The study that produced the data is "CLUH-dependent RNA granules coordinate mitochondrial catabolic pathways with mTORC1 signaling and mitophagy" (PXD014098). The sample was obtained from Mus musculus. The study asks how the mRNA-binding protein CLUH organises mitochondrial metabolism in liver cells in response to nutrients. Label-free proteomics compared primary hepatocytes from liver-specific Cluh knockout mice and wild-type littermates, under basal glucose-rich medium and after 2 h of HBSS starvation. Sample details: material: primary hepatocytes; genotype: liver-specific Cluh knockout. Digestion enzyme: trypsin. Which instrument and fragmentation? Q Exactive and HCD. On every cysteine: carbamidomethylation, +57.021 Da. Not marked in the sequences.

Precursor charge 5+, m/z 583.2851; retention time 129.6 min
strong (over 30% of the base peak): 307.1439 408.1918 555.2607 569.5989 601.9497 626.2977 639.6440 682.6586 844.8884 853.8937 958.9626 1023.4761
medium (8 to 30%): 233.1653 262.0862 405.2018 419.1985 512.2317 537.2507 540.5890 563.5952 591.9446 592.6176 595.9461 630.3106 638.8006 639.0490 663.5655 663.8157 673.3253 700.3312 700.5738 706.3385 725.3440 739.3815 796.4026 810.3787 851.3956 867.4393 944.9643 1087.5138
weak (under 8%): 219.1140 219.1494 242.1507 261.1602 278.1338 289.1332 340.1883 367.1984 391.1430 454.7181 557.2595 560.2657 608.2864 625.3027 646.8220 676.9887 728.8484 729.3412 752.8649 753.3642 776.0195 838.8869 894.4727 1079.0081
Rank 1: GYRHWHADLRPDDSPLEAGLAFTCK
How sure: 0.99
Other possibilities: none close
Mass error: +2.3 ppm; Bond coverage: 17 of 24; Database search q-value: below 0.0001; Source protein: Sarcosine dehydrogenase, mitochondrial (Sardh, Q99LB7); Organism: Mus musculus; Observed mass: 2911.389 Da; Order not fixed by the main ion series: G1-W5, L9-R10, P11-D12, C24-K25
Matched peaks:
- 219.1140: internal AF
- 242.1507: internal AGL
- 262.0862: internal TC
- 278.1338: y4^2+
- 289.1332: y2-H2O
- 307.1439: y2
- 340.1883: internal PLE
- 408.1918: y3
- 419.1985: b6^2+
- 454.7181: b7^2+
- 512.2317: b8^2+
- 537.2507: y4-H2O
- 540.5890: b13^3+
- 555.2607: y4
- 560.2657: b9-NH3^2+
- 569.5989: b14^3+
- 601.9497: b15^3+
- 608.2864: y5-H2O
- 626.2977: y5
- 639.6440: b16^3+
- 646.8220: b10^2+
- 682.6586: b17^3+
- 700.3312: b5
- 706.3385: b18^3+
- 725.3440: b19^3+
- 739.3815: y6
- 752.8649: b12^2+
- 753.3642: b12^2+ iso1
- 796.4026: y7
- 810.3787: b13^2+
- 844.8884: b14-H2O^2+
- 853.8937: b14^2+
- 867.4393: y8
- 958.9626: b16^2+
- 1023.4761: b17^2+
- 1079.0081: b19-NH3^2+
- 1087.5138: b19^2+